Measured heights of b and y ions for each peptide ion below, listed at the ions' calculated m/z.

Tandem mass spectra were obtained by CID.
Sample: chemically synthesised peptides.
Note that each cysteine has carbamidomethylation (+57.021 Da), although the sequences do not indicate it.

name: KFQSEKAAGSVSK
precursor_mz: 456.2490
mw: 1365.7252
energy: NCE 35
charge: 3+
ms2:
  - [147.113, 7, "y1"]
  - [234.145, 16, "y2"]
  - [239.137, 3, "y5^2"]
  - [274.656, 2, "y6^2"]
  - [276.171, 26, "b2"]
  - [310.174, 10, "y7^2"]
  - [374.222, 22, "y8^2"]
  - [374.703, 17, "b6^2"]
  - [404.229, 21, "b3"]
  - [410.222, 34, "b7^2"]
  - [420.245, 17, "y4"]
  - [438.743, 28, "y9^2"]
  - [445.740, 33, "b8^2"]
  - [474.251, 10, "b9^2"]
  - [477.267, 43, "y5"]
  - [482.259, 26, "y10^2"]
  - [491.261, 7, "b4"]
  - [517.767, 12, "b10^2"]
  - [546.288, 71, "y11^2"]
  - [548.304, 55, "y6"]
  - [567.301, 40, "b11^2"]
  - [610.817, 83, "b12^2"]
  - [619.341, 100, "y7"]
  - [620.304, 53, "b5"]
  - [747.436, 5, "y8"]
  - [748.399, 10, "b6"]

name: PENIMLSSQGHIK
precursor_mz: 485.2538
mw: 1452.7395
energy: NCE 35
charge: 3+
ms2:
  - [147.113, 5, "y1"]
  - [199.132, 9, "y3^2"]
  - [227.103, 9, "b2"]
  - [260.197, 18, "y2"]
  - [335.188, 23, "y6^2"]
  - [341.146, 9, "b3"]
  - [378.704, 59, "y7^2"]
  - [397.256, 5, "y3"]
  - [435.246, 27, "y8^2"]
  - [454.230, 100, "b4"]
  - [557.308, 5, "y10^2"]
  - [582.336, 32, "y5"]
  - [585.270, 91, "b5"]
  - [597.782, 36, "b11^2"]
  - [614.329, 64, "y11^2"]
  - [654.324, 36, "b12^2"]
  - [669.368, 59, "y6"]
  - [678.851, 32, "y12^2"]
  - [698.354, 45, "b6"]
  - [756.400, 82, "y7"]
  - [785.386, 9, "b7"]
  - [869.484, 23, "y8"]

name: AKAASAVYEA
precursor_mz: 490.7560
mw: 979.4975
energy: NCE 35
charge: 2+
ms2:
  - [200.139, 7, "b2"]
  - [219.098, 11, "y2"]
  - [271.176, 3, "b3"]
  - [300.179, 1, "b7^2"]
  - [342.214, 16, "b4"]
  - [382.161, 58, "y3"]
  - [429.246, 11, "b5"]
  - [446.232, 79, "b9^2"]
  - [455.237, 4, "y9^2"]
  - [481.229, 15, "y4"]
  - [500.283, 12, "b6"]
  - [552.266, 7, "y5"]
  - [599.351, 100, "b7"]
  - [639.298, 15, "y6"]
  - [710.336, 2, "y7"]
  - [762.414, 48, "b8"]
  - [781.373, 10, "y8"]
  - [891.457, 22, "b9"]

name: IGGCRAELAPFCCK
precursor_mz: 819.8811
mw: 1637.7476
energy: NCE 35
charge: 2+
ms2:
  - [307.143, 5, "y2"]
  - [388.165, 2, "b4"]
  - [429.219, 1, "b8^2"]
  - [467.174, 12, "y3"]
  - [544.266, 5, "b5"]
  - [586.798, 2, "b11^2"]
  - [614.242, 4, "y4"]
  - [615.303, 3, "b6"]
  - [666.813, 2, "b12^2"]
  - [706.318, 3, "y11^2"]
  - [711.295, 75, "y5"]
  - [734.828, 3, "y12^2"]
  - [744.346, 20, "b7"]
  - [746.828, 4, "b13^2"]
  - [763.339, 10, "y13^2"]
  - [782.332, 17, "y6"]
  - [857.430, 18, "b8"]
  - [895.416, 8, "y7"]
  - [928.467, 100, "b9"]
  - [1024.459, 2, "y8"]
  - [1025.520, 4, "b10"]
  - [1095.496, 3, "y9"]
  - [1172.588, 13, "b11"]
  - [1332.619, 8, "b12"]
  - [1492.649, 2, "b13"]

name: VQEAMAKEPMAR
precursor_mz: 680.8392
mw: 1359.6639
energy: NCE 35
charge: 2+
ms2:
  - [228.134, 12, "b2"]
  - [246.156, 1, "y2"]
  - [357.177, 13, "b3"]
  - [366.197, 2, "y6^2"]
  - [377.197, 1, "y3"]
  - [401.716, 3, "y7^2"]
  - [428.214, 12, "b4"]
  - [444.218, 3, "b8^2"]
  - [467.236, 3, "y8^2"]
  - [474.249, 100, "y4"]
  - [502.754, 19, "y9^2"]
  - [558.265, 21, "b10^2"]
  - [559.254, 17, "b5"]
  - [567.276, 51, "y10^2"]
  - [603.292, 67, "y5"]
  - [630.292, 18, "b6"]
  - [631.305, 29, "y11^2"]
  - [731.387, 55, "y6"]
  - [758.387, 6, "b7"]
  - [802.424, 67, "y7"]
  - [887.429, 43, "b8"]
  - [933.464, 45, "y8"]
  - [1004.502, 32, "y9"]
  - [1115.522, 4, "b10"]
  - [1133.544, 40, "y10"]
  - [1186.559, 6, "b11"]

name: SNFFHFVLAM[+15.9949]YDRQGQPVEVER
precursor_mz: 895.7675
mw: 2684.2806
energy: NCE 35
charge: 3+
ms2:
  - [349.151, 8, "b3"]
  - [403.230, 5, "y3"]
  - [496.219, 3, "b4"]
  - [599.320, 32, "y10^2"]
  - [605.789, 11, "b10^2"]
  - [633.278, 16, "b5"]
  - [656.834, 3, "y11^2"]
  - [687.321, 5, "b11^2"]
  - [728.394, 21, "y6"]
  - [738.365, 11, "y12^2"]
  - [780.346, 39, "b6"]
  - [811.883, 8, "y13^2"]
  - [847.402, 32, "y14^2"]
  - [856.452, 5, "y7"]
  - [879.415, 21, "b7"]
  - [886.914, 16, "b14^2"]
  - [903.944, 13, "y15^2"]
  - [913.474, 5, "y8"]
  - [915.425, 3, "b15^2"]
  - [953.478, 58, "y16^2"]
  - [979.454, 24, "b16^2"]
  - [992.499, 11, "b8"]
  - [1027.012, 100, "y17^2"]
  - [1027.981, 21, "b17^2"]
  - [1041.532, 5, "y9"]
  - [1063.536, 45, "b9"]
  - [1077.515, 3, "b18^2"]
  - [1095.542, 76, "y18^2"]
  - [1142.036, 8, "b19^2"]
  - [1169.076, 32, "y19^2"]
  - [1191.570, 3, "b20^2"]
  - [1197.633, 3, "y10"]
  - [1210.571, 8, "b10"]
  - [1242.610, 11, "y20^2"]
  - [1256.092, 8, "b21^2"]
  - [1488.662, 5, "b12"]